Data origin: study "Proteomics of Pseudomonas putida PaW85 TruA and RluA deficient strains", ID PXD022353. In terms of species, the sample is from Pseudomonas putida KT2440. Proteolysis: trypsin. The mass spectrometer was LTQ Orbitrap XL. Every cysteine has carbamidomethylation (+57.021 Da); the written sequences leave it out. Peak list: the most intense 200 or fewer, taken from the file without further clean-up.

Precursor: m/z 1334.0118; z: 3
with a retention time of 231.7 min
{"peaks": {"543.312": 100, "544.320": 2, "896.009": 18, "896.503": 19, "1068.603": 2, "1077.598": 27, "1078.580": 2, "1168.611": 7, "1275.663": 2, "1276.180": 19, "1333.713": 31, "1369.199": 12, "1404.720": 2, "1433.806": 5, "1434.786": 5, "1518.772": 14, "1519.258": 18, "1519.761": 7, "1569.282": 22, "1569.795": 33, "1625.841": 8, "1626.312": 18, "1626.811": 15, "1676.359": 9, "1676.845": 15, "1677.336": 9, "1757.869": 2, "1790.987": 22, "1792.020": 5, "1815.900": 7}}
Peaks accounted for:
| m/z | ion |
|---|---|
| 543.312 | y5+ |
| 1068.603 | y11+ |
| 1790.987 | y17+ |
| 896.009 | y17++ |
| 1168.611 | y24++ |
| 1275.663 | y26++ +TI |
| 1518.772 | y31++ |
| 1569.282 | y32++ +T |
| 1625.841 | y33++ +L |
| 1676.359 | y34++ +T |
| 1757.869 | y35++ +Y |
| 544.320 | y5+ isotope |
| 896.503 | y17++ isotope |
| 1569.795 | y32++ isotope |
Top candidate: AVSIDYTLTNDAGETIDSSAGGAPLVYLHGAGNIIPGLEK
Estimated confidence: highly likely
Modifications: none | Monoisotopic mass: 3999.0113 Da | Intensity explained: 57% | Cleavages seen: 10 of 39 | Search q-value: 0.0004 | Protein: Peptidyl-prolyl cis-trans isomerase (slyD, Q88PS2) | Organism: Pseudomonas putida